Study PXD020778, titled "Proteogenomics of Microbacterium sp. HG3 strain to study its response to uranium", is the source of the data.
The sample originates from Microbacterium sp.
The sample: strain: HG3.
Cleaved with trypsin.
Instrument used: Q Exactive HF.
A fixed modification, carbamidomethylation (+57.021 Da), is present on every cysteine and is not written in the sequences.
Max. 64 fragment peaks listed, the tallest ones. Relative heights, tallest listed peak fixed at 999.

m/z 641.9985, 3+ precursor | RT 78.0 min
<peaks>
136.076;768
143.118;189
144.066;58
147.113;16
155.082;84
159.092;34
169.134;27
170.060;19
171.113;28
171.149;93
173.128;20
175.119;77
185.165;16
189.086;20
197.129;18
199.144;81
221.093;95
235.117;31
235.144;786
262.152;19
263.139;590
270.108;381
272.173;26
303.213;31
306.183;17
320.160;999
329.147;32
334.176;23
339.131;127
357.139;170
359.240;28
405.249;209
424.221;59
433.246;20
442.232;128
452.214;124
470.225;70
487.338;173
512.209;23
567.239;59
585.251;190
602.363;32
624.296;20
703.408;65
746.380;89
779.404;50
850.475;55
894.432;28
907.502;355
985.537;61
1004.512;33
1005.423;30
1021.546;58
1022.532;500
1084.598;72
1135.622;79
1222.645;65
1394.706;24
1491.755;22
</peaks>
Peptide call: VYGIPGDSLN[+0.9840]GFTDALRK (65%) / VYGLPGDSLN[+0.9840]GFTDALRK (30%)
Leucine and isoleucine cannot be told apart here.
Assigned peaks (top candidate): 136.08: immonium Y, 143.12: internal GI-CO, 147.11: y1, 155.08: internal PG, 171.11: internal GI, 221.09: internal YG, 235.14: a2, 263.14: b2, 270.11: internal PGD, 303.21: y2, 320.16: b3, 334.18: internal YGI, 357.14: internal PGDS, 405.25: a4, 433.25: b4, 470.23: internal PGDSL, 487.34: y4, 585.25: internal PGDSLN[+0.9840], 602.36: y5, 703.41: y6, 746.38: y14++, 850.48: y7, 907.50: y8, 1004.51: y9-H2O, 1022.53: y9, 1135.62: y10, 1222.65: y11, 1394.71: y13, 1491.76: y14